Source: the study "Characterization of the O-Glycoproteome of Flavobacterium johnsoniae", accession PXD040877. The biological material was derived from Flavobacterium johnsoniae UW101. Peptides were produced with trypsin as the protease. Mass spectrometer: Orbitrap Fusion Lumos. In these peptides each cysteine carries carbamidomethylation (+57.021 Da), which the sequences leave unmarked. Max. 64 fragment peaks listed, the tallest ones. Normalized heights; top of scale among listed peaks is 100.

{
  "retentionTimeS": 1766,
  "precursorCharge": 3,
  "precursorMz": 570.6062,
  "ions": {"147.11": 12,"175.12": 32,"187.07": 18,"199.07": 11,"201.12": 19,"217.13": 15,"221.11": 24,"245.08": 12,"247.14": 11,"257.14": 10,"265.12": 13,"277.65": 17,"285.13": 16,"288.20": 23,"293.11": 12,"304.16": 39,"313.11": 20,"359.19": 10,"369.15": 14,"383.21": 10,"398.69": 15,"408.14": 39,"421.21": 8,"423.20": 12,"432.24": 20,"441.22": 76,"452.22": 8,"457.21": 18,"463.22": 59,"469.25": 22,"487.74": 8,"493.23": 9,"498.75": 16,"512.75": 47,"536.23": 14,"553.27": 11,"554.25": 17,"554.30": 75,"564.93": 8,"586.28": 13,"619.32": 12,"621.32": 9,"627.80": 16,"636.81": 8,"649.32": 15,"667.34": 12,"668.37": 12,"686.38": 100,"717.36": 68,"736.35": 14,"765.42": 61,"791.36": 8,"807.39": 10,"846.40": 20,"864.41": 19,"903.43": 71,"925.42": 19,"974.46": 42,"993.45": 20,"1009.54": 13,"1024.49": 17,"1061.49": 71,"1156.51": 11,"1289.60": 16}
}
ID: none found
Measured neutral mass: 1708.797 Da